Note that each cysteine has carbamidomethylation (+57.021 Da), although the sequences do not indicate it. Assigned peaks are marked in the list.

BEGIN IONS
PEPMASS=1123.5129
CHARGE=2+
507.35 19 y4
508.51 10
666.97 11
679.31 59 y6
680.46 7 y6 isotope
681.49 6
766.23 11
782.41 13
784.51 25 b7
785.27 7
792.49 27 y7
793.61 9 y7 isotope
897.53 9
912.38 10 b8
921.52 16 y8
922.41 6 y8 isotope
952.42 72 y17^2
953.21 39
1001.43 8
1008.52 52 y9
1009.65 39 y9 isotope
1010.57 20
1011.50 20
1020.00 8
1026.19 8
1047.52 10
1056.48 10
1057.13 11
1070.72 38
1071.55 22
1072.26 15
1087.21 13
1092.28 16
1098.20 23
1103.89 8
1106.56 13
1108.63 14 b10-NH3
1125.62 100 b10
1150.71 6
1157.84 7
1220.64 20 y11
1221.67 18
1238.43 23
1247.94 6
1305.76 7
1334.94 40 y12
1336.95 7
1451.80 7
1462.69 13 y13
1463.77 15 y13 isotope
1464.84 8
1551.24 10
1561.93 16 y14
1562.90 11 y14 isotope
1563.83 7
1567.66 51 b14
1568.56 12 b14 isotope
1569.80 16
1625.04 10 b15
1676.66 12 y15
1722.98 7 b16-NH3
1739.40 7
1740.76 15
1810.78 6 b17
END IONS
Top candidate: LDDPEDVQNVISEIGDACEK
Probability: 99%
Modifications: only the fixed ones
Theoretical neutral mass: 2245.0056 Da
Explained intensity: 58%
Bonds covered: 14 of 19
Order not fixed by the main ion series: L1-D3, P4-E5, C18-K20

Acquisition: organism=Arabidopsis thaliana. Which instrument? LTQ Orbitrap. Fragments were measured at unit resolution, so match them within 0.5 m/z.